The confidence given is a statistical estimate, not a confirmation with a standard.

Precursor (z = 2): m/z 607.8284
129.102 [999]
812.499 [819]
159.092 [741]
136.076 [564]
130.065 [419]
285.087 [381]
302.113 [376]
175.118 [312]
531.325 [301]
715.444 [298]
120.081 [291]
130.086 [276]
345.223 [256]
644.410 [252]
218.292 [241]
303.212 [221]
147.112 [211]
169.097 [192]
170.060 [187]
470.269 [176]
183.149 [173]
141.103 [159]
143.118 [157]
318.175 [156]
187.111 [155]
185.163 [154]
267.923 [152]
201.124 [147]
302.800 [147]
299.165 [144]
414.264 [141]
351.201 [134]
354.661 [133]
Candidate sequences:
1) WDTPAIIDRK (confident)
Molecular formula: C55H87N15O16
Error: -2.7 ppm
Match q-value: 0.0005
Observed mass: 1213.642 Da
Fragment annotation:
  129.102 y1-H2O
  130.086 y1-NH3
  147.112 y1
  159.092 immonium W
  302.113 b2
  303.212 y2
  531.325 y4
  644.410 y5
  715.444 y6
  812.499 y7

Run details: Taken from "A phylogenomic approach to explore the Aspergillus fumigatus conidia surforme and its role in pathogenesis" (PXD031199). Trypsin shaving of 1e9 conidia for 5 min at 37 C, filtered, acidified, dried; nanoLC (C18, 90 min gradient) on Q Exactive HF, Top15 DDA, positive mode. Recorded for this sample: material: conidial surface peptides (trypsin shaving); medium: potato dextrose agar. The peptides come from proteins digested with trypsin. Data were collected on Q Exactive HF.